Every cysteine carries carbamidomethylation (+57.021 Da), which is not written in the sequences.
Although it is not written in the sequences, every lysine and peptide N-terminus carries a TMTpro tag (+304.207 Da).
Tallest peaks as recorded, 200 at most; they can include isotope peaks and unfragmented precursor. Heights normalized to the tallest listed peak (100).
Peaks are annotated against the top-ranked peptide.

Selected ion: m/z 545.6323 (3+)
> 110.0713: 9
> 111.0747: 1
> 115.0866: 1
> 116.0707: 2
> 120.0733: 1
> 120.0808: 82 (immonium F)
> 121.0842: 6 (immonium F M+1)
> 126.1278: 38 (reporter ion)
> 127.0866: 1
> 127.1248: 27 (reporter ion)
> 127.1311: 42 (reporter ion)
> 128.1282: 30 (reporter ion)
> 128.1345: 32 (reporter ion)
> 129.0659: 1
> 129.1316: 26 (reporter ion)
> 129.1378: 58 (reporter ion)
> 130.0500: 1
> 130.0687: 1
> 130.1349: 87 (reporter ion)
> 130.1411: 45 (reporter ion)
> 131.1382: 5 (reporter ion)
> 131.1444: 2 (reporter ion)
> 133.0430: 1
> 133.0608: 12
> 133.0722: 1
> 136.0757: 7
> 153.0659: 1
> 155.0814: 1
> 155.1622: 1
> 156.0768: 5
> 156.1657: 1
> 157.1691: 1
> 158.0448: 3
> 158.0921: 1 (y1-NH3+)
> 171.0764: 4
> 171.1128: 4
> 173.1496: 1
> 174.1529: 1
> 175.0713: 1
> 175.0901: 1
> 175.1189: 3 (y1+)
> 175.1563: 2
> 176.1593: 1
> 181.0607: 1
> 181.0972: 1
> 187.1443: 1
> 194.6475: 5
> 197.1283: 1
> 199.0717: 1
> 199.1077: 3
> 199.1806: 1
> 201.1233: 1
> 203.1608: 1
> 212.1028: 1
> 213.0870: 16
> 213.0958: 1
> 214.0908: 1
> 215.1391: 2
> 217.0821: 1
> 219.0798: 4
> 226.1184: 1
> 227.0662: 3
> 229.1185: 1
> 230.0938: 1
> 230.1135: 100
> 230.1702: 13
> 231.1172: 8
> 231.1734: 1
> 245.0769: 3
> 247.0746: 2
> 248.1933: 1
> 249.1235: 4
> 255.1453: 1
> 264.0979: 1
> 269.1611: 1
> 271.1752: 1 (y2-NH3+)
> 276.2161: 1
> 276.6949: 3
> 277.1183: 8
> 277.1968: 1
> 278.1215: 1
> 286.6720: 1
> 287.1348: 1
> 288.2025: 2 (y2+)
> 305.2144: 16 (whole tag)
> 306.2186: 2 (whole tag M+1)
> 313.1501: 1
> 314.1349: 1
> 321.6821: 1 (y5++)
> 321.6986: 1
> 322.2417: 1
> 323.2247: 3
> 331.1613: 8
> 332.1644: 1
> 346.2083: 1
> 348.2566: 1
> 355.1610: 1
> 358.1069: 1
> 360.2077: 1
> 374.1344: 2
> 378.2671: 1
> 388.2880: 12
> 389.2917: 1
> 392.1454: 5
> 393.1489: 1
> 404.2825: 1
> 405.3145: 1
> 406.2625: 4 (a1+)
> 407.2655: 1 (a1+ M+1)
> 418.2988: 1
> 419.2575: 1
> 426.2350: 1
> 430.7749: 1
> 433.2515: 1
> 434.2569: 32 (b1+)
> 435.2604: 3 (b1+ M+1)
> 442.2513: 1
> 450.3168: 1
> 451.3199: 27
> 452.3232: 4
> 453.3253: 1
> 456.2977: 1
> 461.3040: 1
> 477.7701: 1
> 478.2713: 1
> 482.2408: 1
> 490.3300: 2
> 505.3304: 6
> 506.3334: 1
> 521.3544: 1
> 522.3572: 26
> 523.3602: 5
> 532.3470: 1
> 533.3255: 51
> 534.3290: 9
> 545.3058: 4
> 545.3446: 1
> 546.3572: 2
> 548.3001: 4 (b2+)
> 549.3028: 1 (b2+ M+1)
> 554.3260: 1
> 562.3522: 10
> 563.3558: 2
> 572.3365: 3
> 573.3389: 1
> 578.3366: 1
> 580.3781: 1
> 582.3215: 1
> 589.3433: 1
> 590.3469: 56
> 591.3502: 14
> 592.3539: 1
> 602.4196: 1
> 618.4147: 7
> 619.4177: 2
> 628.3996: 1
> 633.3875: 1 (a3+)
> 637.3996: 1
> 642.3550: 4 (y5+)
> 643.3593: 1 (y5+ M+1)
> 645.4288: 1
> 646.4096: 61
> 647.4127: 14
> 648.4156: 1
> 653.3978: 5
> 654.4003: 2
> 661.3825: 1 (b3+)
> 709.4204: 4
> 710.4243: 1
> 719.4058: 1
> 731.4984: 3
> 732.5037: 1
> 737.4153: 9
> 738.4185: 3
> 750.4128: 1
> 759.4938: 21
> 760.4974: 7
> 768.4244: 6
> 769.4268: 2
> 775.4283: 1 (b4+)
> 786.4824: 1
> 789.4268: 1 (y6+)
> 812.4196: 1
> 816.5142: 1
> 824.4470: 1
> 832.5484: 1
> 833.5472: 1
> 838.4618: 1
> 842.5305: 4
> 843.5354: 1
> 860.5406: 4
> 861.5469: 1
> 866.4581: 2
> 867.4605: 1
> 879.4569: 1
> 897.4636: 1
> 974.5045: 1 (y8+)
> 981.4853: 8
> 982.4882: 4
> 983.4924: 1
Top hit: ENINAFPQEIR
How sure: 95%
PTMs: only the fixed ones | Elemental formula: C66[13C]7H116N18[15N]2O22 | Monoisotopic mass: 1633.8749 Da | Precursor mass error: +0.1 ppm | Bonds covered: 8 of 10 | Protein match: Cysteine-rich DPF motif domain-containing protein 1 (CDPF1, Q6NVV7) | Location: 92-102 | Neutral mass: 1633.875 Da

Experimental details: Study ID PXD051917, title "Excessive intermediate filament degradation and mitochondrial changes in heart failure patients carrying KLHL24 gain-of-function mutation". Source organism: Homo sapiens. The sample was digested using trypsin. Instrument = Orbitrap Exploris 480; fragmentation = HCD.